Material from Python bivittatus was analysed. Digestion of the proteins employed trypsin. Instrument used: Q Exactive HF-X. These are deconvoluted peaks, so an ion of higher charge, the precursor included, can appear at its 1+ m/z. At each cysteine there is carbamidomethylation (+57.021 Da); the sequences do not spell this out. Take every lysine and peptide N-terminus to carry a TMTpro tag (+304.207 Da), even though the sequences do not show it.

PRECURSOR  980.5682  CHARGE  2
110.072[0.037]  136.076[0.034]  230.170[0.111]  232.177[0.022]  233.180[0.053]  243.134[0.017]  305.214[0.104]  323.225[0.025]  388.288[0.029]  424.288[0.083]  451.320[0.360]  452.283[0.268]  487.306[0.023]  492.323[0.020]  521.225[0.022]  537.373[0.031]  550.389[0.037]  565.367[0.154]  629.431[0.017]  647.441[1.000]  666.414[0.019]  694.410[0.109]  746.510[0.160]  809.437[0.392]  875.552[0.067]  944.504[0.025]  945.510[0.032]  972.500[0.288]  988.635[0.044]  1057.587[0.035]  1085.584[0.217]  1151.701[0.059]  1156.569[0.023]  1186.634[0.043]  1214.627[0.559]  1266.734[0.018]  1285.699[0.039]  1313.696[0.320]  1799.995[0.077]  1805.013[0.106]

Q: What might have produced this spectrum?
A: FIEDYLEVPVK
Confidence: confident

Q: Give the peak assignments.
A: Y immonium = 136.08, internal-IE = 243.13, whole tag = 305.21, a1 = 424.29, y1 = 451.32, b1 = 452.28, internal-IEDY = 521.23, a2 = 537.37, y2 = 550.39, b2 = 565.37, y3-H2O = 629.43, y3 = 647.44, a3 = 666.41, b3 = 694.41, y4 = 746.51, b4 = 809.44, y5 = 875.55, a5 = 944.50, b5 = 972.50, y6 = 988.64, a6 = 1057.59, b6 = 1085.58, y7 = 1151.70, a7 = 1186.63, b7 = 1214.63, y8 = 1266.73, a8 = 1285.70, b8 = 1313.70

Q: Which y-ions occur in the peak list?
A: y1, y2, y3, y4, y5, y6, y7 and y8.

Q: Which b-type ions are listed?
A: b1, b2, b3, b4, b5, b6, b7 and b8.

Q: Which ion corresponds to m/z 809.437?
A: m/z 809.437 is b4: the first 4 residues (FIED), charge 1+.